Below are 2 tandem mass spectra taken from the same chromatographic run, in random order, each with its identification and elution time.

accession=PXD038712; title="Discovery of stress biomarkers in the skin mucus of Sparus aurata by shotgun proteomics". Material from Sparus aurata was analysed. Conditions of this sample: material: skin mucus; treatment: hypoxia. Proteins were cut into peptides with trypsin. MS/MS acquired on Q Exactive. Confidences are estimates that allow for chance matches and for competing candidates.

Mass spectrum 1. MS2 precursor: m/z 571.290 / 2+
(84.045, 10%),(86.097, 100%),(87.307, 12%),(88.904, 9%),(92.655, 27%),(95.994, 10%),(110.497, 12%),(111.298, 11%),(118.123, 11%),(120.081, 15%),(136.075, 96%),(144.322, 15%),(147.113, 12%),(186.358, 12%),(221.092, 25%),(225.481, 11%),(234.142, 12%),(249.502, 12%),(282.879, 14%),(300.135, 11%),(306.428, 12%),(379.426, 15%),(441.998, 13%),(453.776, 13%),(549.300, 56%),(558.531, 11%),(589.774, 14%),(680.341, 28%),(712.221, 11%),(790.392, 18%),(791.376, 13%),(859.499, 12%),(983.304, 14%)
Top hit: YGIQMPAFSK (high, 99%)
Fragment assignments: 147.113 = y1; 234.142 = y2; 549.300 = y5; 680.341 = y6; 221.092 = b2; 790.392 = y7-H2O; 791.376 = y7-NH3; 300.135 = MPA internal; 84.045 = imm. Q-NH3; 86.097 = imm. L/I; 120.081 = imm. F; 136.075 = imm. Y
Recorded at 85.3 min

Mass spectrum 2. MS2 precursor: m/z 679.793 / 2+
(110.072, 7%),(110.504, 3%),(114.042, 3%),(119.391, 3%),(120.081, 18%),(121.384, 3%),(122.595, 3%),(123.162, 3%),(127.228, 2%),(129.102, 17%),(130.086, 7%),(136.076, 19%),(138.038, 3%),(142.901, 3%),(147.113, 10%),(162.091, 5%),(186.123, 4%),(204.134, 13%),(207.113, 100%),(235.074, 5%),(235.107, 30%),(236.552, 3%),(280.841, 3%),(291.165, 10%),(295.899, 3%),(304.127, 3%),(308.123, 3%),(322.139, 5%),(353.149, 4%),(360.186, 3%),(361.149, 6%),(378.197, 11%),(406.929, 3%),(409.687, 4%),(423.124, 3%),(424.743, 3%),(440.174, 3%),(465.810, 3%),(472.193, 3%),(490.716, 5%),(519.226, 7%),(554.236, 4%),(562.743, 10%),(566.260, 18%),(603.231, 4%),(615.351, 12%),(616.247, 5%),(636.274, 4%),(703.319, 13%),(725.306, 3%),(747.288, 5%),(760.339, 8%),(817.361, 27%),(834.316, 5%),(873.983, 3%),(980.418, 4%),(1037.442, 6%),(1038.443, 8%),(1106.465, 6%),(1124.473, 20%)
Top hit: SFSGYGGHGMSSGK (high, 99%)
Fragment assignments: 147.113 = y1; 204.134 = y2; 291.165 = y3; 378.197 = y4; 566.260 = y6; 703.319 = y7; 760.339 = y8; 817.361 = y9; 980.418 = y10; 490.716 = y10++; 1037.442 = y11; 519.226 = y11++; 1124.473 = y12; 562.743 = y12++; 636.274 = y13++; 235.107 = b2; 322.139 = b3; 129.102 = y1-H2O; 130.086 = y1-NH3; 186.123 = y2-H2O; 360.186 = y4-H2O; 1106.465 = y12-H2O; 304.127 = b3-H2O; 361.149 = b4-H2O; 207.113 = a2; 308.123 = SGY internal; 110.072 = imm. H; 120.081 = imm. F; 136.076 = imm. Y
Recorded at 23.6 min